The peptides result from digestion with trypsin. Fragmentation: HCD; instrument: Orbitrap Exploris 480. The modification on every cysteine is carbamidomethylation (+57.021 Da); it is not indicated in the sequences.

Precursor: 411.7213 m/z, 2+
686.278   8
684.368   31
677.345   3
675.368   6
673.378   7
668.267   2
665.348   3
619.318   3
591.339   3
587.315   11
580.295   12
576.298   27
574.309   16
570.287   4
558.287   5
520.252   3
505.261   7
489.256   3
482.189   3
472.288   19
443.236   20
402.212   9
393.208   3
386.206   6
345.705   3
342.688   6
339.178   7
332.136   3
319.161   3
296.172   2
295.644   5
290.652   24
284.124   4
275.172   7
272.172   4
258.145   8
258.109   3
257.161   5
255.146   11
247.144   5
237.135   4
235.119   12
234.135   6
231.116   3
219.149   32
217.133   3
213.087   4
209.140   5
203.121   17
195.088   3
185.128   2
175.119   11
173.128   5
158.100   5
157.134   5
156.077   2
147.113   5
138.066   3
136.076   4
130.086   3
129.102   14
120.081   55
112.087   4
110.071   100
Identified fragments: [(120.081, "immonium F"), (129.102, "y1-H2O"), (130.086, "y1-NH3"), (147.113, "y1"), (219.149, "a2"), (247.144, "b2"), (257.161, "y2-H2O"), (258.145, "y2-NH3"), (275.172, "y2"), (386.206, "y3-H2O"), (505.261, "y4"), (558.287, "y5-H2O"), (576.298, "y5"), (675.368, "y6")]
Candidates, best first:
  FVATEQK: 98%
Mods: none; Molecular formula: C37H59N9O12; Mass error: -0.3 ppm; Intensity explained: 30%; Observed mass: 821.428 Da